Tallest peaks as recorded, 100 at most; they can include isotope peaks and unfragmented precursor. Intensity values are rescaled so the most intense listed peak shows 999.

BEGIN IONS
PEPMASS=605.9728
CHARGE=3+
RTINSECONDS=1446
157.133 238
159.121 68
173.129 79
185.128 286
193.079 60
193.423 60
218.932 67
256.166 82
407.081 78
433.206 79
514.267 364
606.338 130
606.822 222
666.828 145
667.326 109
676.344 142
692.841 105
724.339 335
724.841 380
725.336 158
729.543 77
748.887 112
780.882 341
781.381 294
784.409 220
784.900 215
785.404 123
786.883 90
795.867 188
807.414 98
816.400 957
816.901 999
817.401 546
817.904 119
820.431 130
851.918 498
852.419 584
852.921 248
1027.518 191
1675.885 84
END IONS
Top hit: LAAIDLQYHDM(+15.99)RPEK [90%]
Molecular formula: C79H126N22O25S | Error: -1.1 ppm | Matched intensity: 69% | Bonds covered: 6 of 14 | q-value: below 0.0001 | Protein's organism: Ferrimicrobium acidiphilum | Neutral mass: 1814.897 Da | Residues the ladder does not order: L6-D10, M11-K15
Fragment assignments:
| m/z | ion |
|---|---|
| 157.133 | a2 |
| 185.128 | b2 |
| 256.166 | b3 |
| 666.828 | y10++ |
| 667.326 | y10++ isotope |
| 676.344 | y5 |
| 724.339 | y11++ |
| 724.841 | y11++ isotope |
| 725.336 | y11++ 2nd isotope |
| 780.882 | y12++ |
| 781.381 | y12++ isotope |
| 816.400 | y13++ |
| 816.901 | y13++ isotope |
| 817.401 | y13++ 2nd isotope |
| 817.904 | y13++ 3rd isotope |
| 851.918 | y14++ |
| 852.419 | y14++ isotope |
| 852.921 | y14++ 2nd isotope |

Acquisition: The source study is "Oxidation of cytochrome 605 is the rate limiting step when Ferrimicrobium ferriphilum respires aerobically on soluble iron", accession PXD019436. The sample was obtained from Ferrimicrobium acidiphilum DSM 19497. Experimental condition: strain: DSM 19497; material: cells. Proteins were cut into peptides with trypsin. MS instrument: Orbitrap Fusion | fragmentation: HCD.